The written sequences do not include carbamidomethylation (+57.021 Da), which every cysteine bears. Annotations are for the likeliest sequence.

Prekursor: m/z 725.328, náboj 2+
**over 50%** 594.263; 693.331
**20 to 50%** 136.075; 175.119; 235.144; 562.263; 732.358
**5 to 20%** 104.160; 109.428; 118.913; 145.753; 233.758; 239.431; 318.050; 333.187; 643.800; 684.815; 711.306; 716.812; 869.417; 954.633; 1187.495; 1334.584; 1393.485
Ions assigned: 175.119 [y1 +R], 333.187 [y3 +TG], 732.358 [y7], 869.417 [y8 +H], 594.263 [y11^2 +GNM[Oxidation]], 643.800 [y12^2 +V], 562.263 [y11-CH4SO^2], 235.144 [a2], 693.331 [precursor-CH4SO^2], 716.812 [precursor-NH3^2], 136.075 [imm. Y]
Top hit: YVGNM[Oxidation]HGNEVTGR (confidence 99%)
Calculated mass: 1448.6467 Da | Cleavages seen: 6 of 12 | Precursor neutral mass: 1448.641 Da

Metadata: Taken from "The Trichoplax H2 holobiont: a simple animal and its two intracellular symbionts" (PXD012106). Origin (species): Trichoplax sp. H2. The sample: material: whole animals. Digestion: trypsin. The fragmentation method was HCD, and the measurements were made on Q Exactive.